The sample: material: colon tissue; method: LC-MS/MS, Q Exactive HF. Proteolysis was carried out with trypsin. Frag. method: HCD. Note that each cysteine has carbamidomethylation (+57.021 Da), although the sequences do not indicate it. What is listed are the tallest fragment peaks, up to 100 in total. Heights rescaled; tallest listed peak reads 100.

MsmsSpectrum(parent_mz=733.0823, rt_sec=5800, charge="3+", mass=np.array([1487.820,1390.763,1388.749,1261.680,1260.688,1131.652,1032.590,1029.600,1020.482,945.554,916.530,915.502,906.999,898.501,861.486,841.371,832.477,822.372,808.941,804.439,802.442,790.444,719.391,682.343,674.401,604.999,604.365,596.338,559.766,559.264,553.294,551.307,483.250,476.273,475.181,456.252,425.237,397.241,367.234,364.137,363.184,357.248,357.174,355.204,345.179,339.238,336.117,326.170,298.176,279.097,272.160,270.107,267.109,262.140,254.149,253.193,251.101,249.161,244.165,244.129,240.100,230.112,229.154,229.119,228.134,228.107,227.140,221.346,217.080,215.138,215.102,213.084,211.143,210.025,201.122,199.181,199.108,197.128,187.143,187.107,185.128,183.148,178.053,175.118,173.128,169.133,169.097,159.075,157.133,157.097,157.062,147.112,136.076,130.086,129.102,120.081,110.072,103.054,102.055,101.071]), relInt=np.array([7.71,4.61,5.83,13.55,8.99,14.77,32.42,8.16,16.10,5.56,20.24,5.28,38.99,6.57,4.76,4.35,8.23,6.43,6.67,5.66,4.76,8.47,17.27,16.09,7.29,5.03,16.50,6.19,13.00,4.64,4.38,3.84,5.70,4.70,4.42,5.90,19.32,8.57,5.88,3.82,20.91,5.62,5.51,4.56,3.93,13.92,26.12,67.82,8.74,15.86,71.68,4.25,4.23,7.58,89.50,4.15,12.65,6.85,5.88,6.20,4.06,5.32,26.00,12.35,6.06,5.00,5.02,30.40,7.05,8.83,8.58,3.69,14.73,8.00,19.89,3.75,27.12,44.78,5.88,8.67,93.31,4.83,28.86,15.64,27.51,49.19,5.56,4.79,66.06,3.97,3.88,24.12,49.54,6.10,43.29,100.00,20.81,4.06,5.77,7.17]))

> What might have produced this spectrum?
1. IASLPVEVQEVSLLDKITDK (almost certain, 99%)

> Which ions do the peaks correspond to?
101.07,imm. Q
102.06,imm. E
129.10,y1-H2O
130.09,y1-NH3
147.11,y1
157.13,a2
185.13,b2
244.13,y2-H2O
244.17,a3
254.15,b3-H2O
262.14,y2
272.16,b3
298.18,internal-SLP
326.17,internal-PVE
345.18,y3-H2O
357.17,internal-EVQ
363.18,y3
367.23,b4-H2O
397.24,internal-SLPV
425.24,internal-PVEV
476.27,y4
553.29,internal-PVEVQ
604.37,y5
682.34,internal-PVEVQE
719.39,y6
808.94,y14²⁺
832.48,y7
861.49,b16²⁺
907.00,y16²⁺
945.55,y8
1032.59,y9
1131.65,y10
1260.69,y11
1388.75,y12
1487.82,y13

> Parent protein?
Regulation of nuclear pre-mRNA domain-containing protein 1A (RPRD1A, Q96P16), residues 187 to 206.

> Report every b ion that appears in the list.
b2, b3 and b16.

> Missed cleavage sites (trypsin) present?
1, on the C-terminal side of K16.